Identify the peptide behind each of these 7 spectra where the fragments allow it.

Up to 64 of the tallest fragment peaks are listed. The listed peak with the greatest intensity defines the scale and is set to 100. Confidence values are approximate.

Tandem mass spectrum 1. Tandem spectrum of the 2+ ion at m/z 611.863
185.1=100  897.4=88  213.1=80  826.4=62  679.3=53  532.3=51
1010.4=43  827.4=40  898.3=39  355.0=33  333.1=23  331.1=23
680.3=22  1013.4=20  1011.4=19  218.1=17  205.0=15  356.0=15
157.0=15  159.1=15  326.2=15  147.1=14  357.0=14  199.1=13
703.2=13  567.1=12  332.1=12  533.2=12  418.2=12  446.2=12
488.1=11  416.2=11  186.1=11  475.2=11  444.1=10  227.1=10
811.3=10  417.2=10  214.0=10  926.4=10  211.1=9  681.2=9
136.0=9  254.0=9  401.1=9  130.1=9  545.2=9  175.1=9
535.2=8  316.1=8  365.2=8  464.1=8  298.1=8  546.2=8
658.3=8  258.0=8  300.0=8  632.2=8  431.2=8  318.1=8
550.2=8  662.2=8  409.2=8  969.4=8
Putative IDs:
1. VLIAFFGGSIAK (99%)
PTMs: none
Molecular formula: C60H95N13O14
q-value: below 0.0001
Annotated peaks:
147.1	y1+
218.1	y2+
331.1	y3+
418.2	y4+
475.2	y5+
532.3	y6+
679.3	y7+
826.4	y8+
897.4	y9+
1010.4	y10+
213.1	b2+
326.2	b3+
662.2	y7-NH3+
185.1	a2+
298.1	a3+
533.2	y6+ isotope
680.3	y7+ isotope
827.4	y8+ isotope
898.3	y9+ isotope
1011.4	y10+ isotope

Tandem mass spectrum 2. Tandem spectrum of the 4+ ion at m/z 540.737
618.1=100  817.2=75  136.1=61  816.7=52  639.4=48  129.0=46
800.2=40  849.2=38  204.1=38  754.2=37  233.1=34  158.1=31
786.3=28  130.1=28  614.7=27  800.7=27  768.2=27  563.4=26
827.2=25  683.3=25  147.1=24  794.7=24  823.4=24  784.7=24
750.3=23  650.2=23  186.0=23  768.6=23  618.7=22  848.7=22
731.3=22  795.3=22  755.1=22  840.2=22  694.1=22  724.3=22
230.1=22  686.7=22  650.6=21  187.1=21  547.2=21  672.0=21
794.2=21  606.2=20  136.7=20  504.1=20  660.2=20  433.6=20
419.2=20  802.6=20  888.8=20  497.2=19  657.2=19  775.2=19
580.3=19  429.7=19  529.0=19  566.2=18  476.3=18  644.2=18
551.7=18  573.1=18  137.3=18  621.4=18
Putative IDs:
1. WYQM[+15.9949]GIVSWGEGC[+57.0215]DRDGK (90%)
PTMs: oxidation on M4 and carbamidomethylation on C13
Molecular formula: C93H134N26O30S2
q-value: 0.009
Annotated peaks:
147.1	y1+
204.1	y2+
750.3	y6+
497.2	y9++
683.3	y12++
768.6	y14++
795.3	b6+
129.0	y1-H2O+
136.1	immonium Y

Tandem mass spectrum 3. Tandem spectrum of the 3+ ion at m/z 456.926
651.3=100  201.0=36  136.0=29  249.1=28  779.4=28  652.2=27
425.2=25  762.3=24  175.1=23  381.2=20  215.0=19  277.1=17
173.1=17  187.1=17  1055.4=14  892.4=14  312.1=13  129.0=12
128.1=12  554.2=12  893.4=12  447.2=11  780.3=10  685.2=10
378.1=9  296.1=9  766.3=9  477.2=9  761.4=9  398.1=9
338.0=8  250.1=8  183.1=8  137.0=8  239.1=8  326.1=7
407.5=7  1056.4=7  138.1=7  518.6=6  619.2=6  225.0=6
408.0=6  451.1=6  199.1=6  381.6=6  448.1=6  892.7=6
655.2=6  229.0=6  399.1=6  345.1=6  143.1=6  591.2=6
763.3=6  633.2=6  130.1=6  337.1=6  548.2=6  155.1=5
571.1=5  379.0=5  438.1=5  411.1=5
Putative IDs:
1. VTLYIQPELHR (99%)
PTMs: none
Molecular formula: C63H101N17O17
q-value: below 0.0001
Annotated peaks:
175.1	y1+
312.1	y2+
425.2	y3+
554.2	y4+
651.3	y5+
326.1	y5++
779.4	y6+
892.4	y7+
447.2	y7++
1055.4	y8+
201.0	b2+
477.2	b4+
761.4	y6-H2O+
762.3	y6-NH3+
381.2	y6-H2O++
183.1	b2-H2O+
173.1	a2+
296.1	b3-H2O+ or b5++
136.0	immonium Y
652.2	y5+ isotope
763.3	y6-NH3+ isotope
780.3	y6+ isotope
1056.4	y8+ isotope

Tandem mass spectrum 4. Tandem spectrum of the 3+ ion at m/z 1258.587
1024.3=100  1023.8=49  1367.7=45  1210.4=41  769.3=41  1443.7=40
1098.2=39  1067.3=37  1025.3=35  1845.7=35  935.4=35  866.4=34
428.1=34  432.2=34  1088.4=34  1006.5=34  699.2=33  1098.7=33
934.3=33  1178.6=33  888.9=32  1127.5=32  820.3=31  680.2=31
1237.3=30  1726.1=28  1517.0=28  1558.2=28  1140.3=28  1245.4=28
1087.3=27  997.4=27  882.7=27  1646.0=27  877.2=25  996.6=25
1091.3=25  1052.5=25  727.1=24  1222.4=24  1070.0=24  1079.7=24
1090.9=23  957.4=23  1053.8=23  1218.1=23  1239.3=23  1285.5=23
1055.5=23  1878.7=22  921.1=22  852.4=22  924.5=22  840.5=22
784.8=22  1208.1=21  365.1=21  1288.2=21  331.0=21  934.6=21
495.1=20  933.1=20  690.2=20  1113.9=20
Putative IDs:
1. VPEPGSSVDEDGGKPPENVTDIGVLTSYEEEDSIGR (60%)
Annotated peaks:
432.2	y4+
934.3	y8+
1285.5	y11+
1113.9	y20++
1210.4	y22++
1070.0	y30+++
997.4	b10+
996.6	b20++
1053.8	b21++
1245.4	b25++

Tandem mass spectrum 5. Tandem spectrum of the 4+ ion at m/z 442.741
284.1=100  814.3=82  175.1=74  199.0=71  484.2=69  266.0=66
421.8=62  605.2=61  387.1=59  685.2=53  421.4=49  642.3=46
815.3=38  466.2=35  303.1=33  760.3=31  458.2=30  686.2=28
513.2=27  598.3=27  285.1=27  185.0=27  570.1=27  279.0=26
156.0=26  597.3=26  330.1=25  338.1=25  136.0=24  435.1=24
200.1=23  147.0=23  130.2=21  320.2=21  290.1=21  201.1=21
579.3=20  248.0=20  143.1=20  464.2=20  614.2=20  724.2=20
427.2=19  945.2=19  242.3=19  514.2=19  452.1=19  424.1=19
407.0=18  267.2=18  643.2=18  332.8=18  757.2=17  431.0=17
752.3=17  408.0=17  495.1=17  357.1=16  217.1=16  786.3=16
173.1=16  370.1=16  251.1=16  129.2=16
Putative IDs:
1. LLGDLRQDEMISIHK (99%)
PTMs: none
Molecular formula: C76H130N22O24S
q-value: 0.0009
Annotated peaks:
147.0	y1+
484.2	y4+
597.3	y5+
685.2	y11++
579.3	y5-H2O+
199.0	a2+
266.0	y2-H2O+ or b3-H2O+
284.1	y2+ or b3+

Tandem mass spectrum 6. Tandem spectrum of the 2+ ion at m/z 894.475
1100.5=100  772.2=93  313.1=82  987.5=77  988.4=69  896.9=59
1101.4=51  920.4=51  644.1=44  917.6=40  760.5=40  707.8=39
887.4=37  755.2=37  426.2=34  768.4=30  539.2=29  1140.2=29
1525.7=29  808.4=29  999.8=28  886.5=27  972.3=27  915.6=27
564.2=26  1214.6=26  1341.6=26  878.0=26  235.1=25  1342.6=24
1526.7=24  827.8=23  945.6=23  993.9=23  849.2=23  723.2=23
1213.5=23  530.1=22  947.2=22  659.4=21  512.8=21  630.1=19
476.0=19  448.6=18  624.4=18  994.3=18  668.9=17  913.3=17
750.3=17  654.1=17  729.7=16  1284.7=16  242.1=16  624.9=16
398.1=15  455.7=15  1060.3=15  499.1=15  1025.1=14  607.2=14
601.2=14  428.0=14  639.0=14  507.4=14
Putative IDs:
1. YVPSGAIITNQQQVNR (99%)
PTMs: none
Molecular formula: C77H126N24O25
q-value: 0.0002
Annotated peaks:
644.1	y5+
772.2	y6+
886.5	y7+
987.5	y8+
1100.5	y9+
1213.5	y10+
607.2	y10++
1284.7	y11+
1341.6	y12+
1525.7	y14+
499.1	y4-NH3+
235.1	a2+
476.0	a5+
1101.4	y9+ isotope
1342.6	y12+ isotope
1526.7	y14+ isotope

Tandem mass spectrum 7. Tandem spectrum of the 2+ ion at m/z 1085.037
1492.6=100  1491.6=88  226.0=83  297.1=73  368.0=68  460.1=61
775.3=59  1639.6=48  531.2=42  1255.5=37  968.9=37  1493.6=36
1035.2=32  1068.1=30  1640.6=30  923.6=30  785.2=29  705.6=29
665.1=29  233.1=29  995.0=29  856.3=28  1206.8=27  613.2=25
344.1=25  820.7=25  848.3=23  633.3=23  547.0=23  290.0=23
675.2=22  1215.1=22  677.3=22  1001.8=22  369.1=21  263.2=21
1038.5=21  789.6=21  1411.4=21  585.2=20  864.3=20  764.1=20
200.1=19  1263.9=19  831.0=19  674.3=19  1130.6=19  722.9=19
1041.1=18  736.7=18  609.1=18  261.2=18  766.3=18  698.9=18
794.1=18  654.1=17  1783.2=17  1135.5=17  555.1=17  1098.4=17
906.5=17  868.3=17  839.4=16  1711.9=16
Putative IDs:
1. YPQAAFPYTELLTENQQR (90%)
PTMs: none
Molecular formula: C98H145N25O31
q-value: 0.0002
Annotated peaks:
674.3	y5+
1130.6	y9+
1491.6	y12+
261.2	b2+
460.1	b4+
531.2	b5+
233.1	a2+
775.3	y6+ or b7+
1492.6	y12+ isotope

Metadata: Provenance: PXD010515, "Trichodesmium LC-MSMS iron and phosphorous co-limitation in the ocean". Sampled organism(s): Trichodesmium erythraeum IMS101. Cleavage enzyme: trypsin. For these measurements the instrument was Orbitrap Fusion. Expect fragment mass errors of up to 0.5 m/z.